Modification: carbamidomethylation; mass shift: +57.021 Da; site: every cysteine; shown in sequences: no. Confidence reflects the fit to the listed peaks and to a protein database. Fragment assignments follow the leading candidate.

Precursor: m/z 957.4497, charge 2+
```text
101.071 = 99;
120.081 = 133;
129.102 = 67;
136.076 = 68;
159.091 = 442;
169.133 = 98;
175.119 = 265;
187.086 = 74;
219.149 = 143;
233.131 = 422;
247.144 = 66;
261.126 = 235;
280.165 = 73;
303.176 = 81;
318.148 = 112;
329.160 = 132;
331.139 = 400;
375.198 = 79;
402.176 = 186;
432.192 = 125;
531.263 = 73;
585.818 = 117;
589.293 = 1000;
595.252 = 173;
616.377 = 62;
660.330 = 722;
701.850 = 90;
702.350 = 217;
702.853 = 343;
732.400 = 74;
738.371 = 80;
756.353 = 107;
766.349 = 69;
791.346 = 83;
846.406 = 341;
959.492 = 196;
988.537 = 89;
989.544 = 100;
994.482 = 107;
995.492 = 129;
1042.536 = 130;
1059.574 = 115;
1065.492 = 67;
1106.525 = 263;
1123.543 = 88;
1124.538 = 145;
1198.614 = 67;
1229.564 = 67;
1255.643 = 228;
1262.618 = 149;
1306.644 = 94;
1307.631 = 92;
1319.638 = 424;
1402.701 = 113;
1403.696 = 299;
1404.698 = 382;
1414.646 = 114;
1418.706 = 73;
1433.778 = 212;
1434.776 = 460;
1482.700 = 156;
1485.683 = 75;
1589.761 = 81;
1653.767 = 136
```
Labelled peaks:
mz,ion
175.119,y1 +R
589.293,y5
660.330,y6 +A
846.406,y7 +W
959.492,y8 +L
1106.525,y9 +M[+15.9949]
1262.618,y11 +GV
1319.638,y12 +G
1482.700,y13 +Y
1653.767,y15 +GN
261.126,b2 +M[+15.9949]I
318.148,b3 +G
432.192,b4 +N
595.252,b5 +Y
1042.536,y9-CH4SO
1198.614,y11-CH4SO
1255.643,y12-CH4SO
1418.706,y13-CH4SO
1589.761,y15-CH4SO
233.131,a2
136.076,Y immonium
159.091,W immonium
Putative peptide: M[+15.9949]IGNYGGVM[+15.9949]LWAPTTDR
How sure: firm, 99%
Mods: oxidation on M1 and oxidation on M9; Molecular formula: C83H128N22O26S2; Calculated monoisotopic mass: 1912.8812 Da; Precursor error: +1.9 ppm; Measured neutral mass: 1912.885 Da

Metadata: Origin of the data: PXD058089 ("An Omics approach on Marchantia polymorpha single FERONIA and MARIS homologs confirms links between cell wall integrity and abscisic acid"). The biological material was derived from Marchantia polymorpha. Sample conditions: run type: fraction series; material: thallus with rhizoids; pooled conditions: Tak-1, Tak-2, Mpfer-1, Mpmri-1; extract: strong cation exchange fractionation; fraction: SCX fraction 8. Digested with trypsin. The instrument in this experiment was Q Exactive Plus; ions were fragmented by HCD.